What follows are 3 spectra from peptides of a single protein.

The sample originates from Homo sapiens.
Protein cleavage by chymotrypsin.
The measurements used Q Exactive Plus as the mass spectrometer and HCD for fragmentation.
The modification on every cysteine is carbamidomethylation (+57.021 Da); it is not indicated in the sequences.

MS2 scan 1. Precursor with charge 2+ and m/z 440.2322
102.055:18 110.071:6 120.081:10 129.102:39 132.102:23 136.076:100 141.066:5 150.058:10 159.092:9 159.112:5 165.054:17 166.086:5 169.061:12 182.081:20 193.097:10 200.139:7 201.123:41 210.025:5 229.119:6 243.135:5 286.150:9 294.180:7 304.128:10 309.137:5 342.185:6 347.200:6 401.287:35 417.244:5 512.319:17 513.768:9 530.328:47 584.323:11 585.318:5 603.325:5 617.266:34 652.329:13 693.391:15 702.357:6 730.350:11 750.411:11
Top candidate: EGYERLL (prob. 99%)
Marked peaks: {"immonium Y": 136.08, "y4": 530.33, "y3": 401.29, "b5-H2O": 617.27, "y1": 132.10, "a1": 102.06, "y4-H2O": 512.32, "y5": 693.39, "b2-H2O": 169.06, "y6": 750.41, "b6-H2O": 730.35, "int ER": 286.15, "y5++": 347.20, "b5-H2O++": 309.14}

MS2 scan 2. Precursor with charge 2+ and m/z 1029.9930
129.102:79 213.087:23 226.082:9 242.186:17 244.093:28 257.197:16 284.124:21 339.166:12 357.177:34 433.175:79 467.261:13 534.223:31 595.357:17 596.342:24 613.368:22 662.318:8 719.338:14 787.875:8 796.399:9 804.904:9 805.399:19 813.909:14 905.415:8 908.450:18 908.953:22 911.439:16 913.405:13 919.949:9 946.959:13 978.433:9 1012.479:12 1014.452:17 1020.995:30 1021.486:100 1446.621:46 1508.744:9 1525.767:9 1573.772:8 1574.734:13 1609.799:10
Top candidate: QDIKKPAEDEWGKTPDAM (prob. 99%)
Marked peaks: {"prec-NH3++": 1021.49, "y4": 433.18, "y13": 1446.62, "b3": 357.18, "y5": 534.22, "prec-H2O++": 1021.00, "b2": 244.09, "b5-NH3": 596.34, "int PD": 213.09, "y16++ iso1": 908.95, "b5": 613.37, "int PDA": 284.12, "b14-NH3++": 805.40, "y16++": 908.45, "int IK": 242.19, "b5-H2O": 595.36, "int KK": 257.20, "b16-NH3++": 911.44, "b14++": 813.91, "y7": 719.34, "b4-H2O": 467.26, "b17-NH3++": 946.96, "b3-H2O": 339.17, "b14-NH3": 1609.80, "b16++": 919.95, "b13": 1525.77, "b14-H2O++": 804.90, "b13-NH3": 1508.74, "b2-H2O": 226.08, "y8": 905.42, "y6": 662.32}

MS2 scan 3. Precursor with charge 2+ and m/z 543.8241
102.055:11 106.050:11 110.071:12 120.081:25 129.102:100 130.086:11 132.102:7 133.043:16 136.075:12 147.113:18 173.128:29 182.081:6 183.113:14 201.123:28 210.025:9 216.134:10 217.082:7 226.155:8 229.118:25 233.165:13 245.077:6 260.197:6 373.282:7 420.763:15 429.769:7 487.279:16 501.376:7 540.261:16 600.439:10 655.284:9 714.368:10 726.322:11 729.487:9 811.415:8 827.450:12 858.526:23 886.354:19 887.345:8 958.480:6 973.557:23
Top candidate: LDEEVKLIK (prob. 99%)
Marked peaks: {"y1-H2O": 129.10, "a2": 201.12, "b2": 229.12, "y7": 858.53, "y8": 973.56, "y1": 147.11, "y8++": 487.28, "y7-H2O++": 420.76, "b7": 827.45, "y1-NH3": 130.09, "immonium E": 102.06, "b6": 714.37, "y5": 600.44, "y6": 729.49, "y3": 373.28, "y7++": 429.77, "y4": 501.38, "y2": 260.20}

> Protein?
Ferritin light chain (FTL, P02792).

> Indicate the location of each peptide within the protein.
EGYERLL (61-67), QDIKKPAEDEWGKTPDAM (80-97), LDEEVKLIK (135-143).

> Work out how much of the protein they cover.
Together they cover 34 out of 175 residues (19%).